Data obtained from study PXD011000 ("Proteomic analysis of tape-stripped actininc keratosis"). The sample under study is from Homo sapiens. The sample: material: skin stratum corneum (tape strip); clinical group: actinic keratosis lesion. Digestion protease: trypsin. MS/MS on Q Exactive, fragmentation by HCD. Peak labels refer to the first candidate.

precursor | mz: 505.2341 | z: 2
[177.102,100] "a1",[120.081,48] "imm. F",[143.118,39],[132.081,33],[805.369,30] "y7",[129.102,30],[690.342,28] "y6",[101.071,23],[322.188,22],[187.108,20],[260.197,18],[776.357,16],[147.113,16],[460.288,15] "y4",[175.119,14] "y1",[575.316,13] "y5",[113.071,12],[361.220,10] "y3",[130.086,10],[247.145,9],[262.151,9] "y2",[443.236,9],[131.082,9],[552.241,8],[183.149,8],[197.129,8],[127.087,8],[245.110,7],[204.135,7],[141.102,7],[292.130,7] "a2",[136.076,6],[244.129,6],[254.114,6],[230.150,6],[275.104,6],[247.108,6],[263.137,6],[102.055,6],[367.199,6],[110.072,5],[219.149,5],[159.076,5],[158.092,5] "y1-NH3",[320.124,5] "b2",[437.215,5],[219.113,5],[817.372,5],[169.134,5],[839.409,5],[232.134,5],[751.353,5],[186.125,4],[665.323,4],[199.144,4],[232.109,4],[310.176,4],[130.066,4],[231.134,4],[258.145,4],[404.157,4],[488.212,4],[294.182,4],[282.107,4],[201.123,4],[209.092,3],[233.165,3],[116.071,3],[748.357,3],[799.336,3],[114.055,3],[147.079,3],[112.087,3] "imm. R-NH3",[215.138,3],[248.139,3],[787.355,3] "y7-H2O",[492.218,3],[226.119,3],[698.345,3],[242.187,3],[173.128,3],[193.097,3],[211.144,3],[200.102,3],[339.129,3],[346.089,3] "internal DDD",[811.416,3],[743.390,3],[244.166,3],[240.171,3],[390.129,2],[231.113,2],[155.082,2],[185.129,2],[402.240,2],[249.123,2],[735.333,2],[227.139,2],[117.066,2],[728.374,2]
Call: (+57.02)-FDDDVVSR
Match confidence: very likely
PTMs: carbamidomethylation on the N-terminus
Molecular formula: C42H64N12O17
Mass error: +2.4 ppm
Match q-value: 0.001
Protein: Ubiquitin carboxyl-terminal hydrolase 7 (USP7, Q93009)
Order not shown by the fragments: none